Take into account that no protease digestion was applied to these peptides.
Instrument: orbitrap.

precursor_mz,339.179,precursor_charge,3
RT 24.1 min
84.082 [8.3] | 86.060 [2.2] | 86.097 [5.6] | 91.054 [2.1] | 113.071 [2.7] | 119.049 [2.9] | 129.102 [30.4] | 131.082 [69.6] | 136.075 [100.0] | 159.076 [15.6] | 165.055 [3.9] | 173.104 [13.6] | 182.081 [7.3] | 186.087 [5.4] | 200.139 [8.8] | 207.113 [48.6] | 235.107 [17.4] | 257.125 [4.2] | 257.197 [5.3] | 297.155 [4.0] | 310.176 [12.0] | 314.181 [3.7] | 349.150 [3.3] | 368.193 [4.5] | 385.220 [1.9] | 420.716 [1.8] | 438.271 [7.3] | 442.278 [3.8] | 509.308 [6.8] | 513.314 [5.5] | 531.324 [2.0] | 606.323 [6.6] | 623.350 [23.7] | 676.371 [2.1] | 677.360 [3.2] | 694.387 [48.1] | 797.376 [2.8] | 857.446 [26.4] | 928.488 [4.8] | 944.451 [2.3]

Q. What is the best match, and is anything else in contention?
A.
1. SAYANAKKY (confident)

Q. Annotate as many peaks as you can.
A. 84.082 (imm. K-NH3); 131.082 (a2); 136.075 (imm. Y); 159.076 (b2); 182.081 (y1); 186.087 (int(AN)); 200.139 (int(AK)); 207.113 (int(AY-CO)); 235.107 (int(AY)); 257.125 (int(ANA)); 257.197 (int(KK)); 310.176 (y2); 314.181 (int(NAK)); 349.150 (int(YAN)); 385.220 (int(ANAK)); 420.716 (y7-NH3++); 438.271 (y3); 442.278 (int(NAKK)); 509.308 (y4); 606.323 (y5-NH3); 623.350 (y5); 677.360 (y6-NH3); 694.387 (y6); 857.446 (y7); 928.488 (y8)

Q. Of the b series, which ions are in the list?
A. b2.

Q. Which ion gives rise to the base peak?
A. The ion imm. Y gives the peak at m/z 136.075; it corresponds to the immonium ion of tyrosine.

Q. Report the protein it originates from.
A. Ribosome quality control complex subunit NEMF (NEMF, O60524), residues 468 to 476.

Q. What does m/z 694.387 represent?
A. mz=694.387; ion=y6; description=the last 6 residues (ANAKKY), charge 1+